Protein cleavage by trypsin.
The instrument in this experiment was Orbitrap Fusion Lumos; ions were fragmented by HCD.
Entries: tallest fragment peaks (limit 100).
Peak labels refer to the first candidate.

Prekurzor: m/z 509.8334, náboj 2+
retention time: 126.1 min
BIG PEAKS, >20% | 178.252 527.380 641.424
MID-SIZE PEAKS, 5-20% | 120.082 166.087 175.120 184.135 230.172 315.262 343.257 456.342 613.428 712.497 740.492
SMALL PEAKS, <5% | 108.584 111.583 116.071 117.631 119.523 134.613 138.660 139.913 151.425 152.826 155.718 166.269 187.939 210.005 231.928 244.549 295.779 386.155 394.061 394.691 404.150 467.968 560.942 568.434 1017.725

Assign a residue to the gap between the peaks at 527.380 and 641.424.
A residue mass of 114.043, that of asparagine (N), matches the observed gap of 114.044.

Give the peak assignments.
imm(F)	120.082
y1	166.087
intact tag	230.172
a1	315.262
b1	343.257
b2	456.342
b3	527.380
a4	613.428
b4	641.424
a5	712.497
b5	740.492

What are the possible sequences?
(+229.16)-LIANVLF
Estimated confidence: 0.98

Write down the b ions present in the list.
b1, b2, b3, b4 and b5.

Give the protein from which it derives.
Proton-translocating NADH-quinone oxidoreductase, chain M (Dhaf_3742, B8FRJ8), residues 446 to 452.